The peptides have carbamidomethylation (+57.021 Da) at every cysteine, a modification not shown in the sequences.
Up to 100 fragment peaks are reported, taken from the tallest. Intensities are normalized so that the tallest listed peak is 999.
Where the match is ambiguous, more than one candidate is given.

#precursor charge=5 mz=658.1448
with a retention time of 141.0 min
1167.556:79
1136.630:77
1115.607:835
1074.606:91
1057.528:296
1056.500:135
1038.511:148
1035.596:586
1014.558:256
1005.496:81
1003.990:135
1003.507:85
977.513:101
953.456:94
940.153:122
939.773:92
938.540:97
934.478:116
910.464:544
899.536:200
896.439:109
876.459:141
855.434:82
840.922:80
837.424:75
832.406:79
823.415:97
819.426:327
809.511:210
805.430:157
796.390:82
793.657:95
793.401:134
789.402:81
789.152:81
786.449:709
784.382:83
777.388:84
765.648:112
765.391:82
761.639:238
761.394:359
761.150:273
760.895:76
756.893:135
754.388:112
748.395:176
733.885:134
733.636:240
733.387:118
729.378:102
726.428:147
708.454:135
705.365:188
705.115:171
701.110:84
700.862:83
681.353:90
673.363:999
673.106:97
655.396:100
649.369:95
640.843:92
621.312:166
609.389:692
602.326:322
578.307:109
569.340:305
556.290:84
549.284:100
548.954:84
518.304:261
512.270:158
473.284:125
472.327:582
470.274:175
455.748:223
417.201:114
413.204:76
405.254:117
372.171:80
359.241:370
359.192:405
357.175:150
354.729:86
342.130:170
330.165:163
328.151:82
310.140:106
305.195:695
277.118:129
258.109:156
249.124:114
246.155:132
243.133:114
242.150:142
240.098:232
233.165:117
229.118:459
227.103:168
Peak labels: y2 (246.155), y3 (359.241), y4 (472.327), y5 (609.389), y5^2 (305.195), y6 (708.454), y6^2 (354.729), y7 (809.511), y7^2 (405.254), y8 (938.540), y9 (1035.596), y9^2 (518.304), y10 (1136.630), y13^2 (754.388), y14^3 (548.954), y24^3 (977.513), b2 (229.118), b3 (357.175), y12-NH3^2 (681.353), b7-H2O (823.415), b12-H2O^2 (748.395), int(TPE-H2O) (310.140), int(TPE) (328.151), int(ETV) (330.165), y14^3+i (549.284)
Rank 1: VEQLEEIFRQIQEHEQNTPETVHLIAR
Chance of being right: 0.99
PTMs: none | Formula: C143H228N42O47 | Calculated monoisotopic mass: 3285.6742 Da | Bonds covered: 13 of 26 | Protein: Vitellogenin-4 (vit-4, P18947) | Protein positions: 330-356 | Stretches of unproven order: V1-E2, L4-E13, E15-N17, A26-R27

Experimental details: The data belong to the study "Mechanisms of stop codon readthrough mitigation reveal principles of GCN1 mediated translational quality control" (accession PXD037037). Species in the dataset: Caenorhabditis elegans and Homo sapiens. The peptides result from digestion with trypsin. The peptide ions were fragmented by HCD; the mass spectrometer was Q Exactive HF.